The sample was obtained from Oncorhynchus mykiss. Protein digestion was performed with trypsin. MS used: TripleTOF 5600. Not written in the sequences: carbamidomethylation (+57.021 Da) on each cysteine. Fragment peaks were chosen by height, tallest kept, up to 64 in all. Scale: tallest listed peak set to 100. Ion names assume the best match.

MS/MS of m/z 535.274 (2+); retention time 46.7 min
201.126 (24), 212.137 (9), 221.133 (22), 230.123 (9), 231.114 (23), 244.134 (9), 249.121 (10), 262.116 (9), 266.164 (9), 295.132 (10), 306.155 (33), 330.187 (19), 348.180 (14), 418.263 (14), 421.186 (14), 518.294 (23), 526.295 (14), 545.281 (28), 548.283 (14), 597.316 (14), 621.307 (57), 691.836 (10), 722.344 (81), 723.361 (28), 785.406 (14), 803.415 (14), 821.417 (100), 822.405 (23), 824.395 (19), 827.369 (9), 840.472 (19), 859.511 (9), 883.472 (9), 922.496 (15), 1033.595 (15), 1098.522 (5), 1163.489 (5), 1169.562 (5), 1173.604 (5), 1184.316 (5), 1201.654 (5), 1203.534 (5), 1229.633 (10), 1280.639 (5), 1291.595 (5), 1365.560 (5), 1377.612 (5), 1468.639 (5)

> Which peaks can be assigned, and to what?
y2: 306.155
y3: 421.186
y5: 621.307
y6: 722.344
y7: 821.417
b2: 249.121
y7-18: 803.415
b2-18: 231.114
b3-18: 330.187
a2: 221.133

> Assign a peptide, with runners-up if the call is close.
#1 FTVTTVDMR, probability 0.99

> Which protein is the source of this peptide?
Chloride intracellular channel protein (GSONMT00035419001, A0A060XHL8), residues 46 to 54; the same sequence is also encoded elsewhere (other genes: 2).

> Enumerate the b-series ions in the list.
b2.

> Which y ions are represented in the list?
y2, y3, y5, y6 and y7.

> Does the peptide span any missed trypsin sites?
No, none.